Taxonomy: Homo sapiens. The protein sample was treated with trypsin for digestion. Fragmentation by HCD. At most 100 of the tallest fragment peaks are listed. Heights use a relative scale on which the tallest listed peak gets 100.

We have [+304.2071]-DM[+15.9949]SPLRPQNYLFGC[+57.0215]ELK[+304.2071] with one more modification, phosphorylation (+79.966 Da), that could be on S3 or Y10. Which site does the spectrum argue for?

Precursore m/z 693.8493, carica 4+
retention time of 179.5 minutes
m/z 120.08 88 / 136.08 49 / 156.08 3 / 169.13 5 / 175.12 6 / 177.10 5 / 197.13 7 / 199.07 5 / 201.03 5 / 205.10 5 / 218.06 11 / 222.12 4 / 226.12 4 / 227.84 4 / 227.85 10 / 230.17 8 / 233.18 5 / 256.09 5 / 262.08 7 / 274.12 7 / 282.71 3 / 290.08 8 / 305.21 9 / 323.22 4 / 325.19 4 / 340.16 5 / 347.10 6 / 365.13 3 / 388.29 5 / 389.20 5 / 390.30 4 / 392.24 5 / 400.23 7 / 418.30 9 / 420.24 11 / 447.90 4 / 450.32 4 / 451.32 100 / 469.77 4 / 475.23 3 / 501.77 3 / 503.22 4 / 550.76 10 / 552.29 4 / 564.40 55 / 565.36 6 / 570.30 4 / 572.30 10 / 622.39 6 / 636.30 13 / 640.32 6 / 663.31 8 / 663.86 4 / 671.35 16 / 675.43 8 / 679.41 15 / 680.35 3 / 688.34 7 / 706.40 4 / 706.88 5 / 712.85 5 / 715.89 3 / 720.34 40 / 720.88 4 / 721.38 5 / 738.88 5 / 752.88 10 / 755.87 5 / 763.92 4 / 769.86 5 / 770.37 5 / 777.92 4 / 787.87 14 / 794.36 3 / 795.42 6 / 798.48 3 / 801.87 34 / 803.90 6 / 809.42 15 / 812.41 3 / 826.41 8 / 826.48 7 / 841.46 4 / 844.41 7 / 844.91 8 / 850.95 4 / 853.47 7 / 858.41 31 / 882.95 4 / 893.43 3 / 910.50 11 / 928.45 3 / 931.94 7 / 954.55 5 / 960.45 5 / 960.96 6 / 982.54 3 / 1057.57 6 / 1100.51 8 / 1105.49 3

With the modification on S3 there is a fit to b(6)++ at 550.76, b(8)++ at 663.31 and b(9)++ at 720.34; with it on Y10 there is not. Result: site S3, [+304.2071]-DM[+15.9949]S[+79.9663]PLRPQNYLFGC[+57.0215]ELK[+304.2071].

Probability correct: 99%
Peak assignments: 451.32 (y(1)) | 120.08 (F immonium) | 564.40 (y(2)) | 136.08 (Y immonium) | 720.34 (b(9)++) | 801.87 (b(10)++) | 858.41 (b(11)++) | 671.35 (b(9)-H3PO4++) | 809.42 (b(11)-H3PO4++) | 636.30 (b(3)-H3PO4) | 420.24 (b(1)) | 910.50 (y(5)) | 218.06 (int(GC[+57.0215])) | 550.76 (b(6)++) | 752.88 (b(10)-H3PO4++) | 305.21 (intact tag) | 675.43 (y(3)-H2O) | 663.31 (b(8)++) | 1100.51 (b(6)) | 290.08 (int(C[+57.0215]E)) | 853.47 (y(4)) | 931.94 (b(12)++) | 262.08 (int(C[+57.0215]E-CO)) | 960.96 (b(13)++ M+1) | 1057.57 (y(6)) | 347.10 (int(GC[+57.0215]E)) | 205.10 (int(FG)) | 177.10 (int(FG-CO)) | 340.16 (int(PQN)) | 392.24 (a(1)) | 960.45 (b(13)++) | 706.40 (int(PLRPQN)) | 503.22 (int(PQNY)) | 226.12 (int(PQ)) | 882.95 (b(12)-H3PO4++) | 501.77 (b(6)-H3PO4++) | 282.71 (y(2)++) | 365.13 (int(FGC[+57.0215]))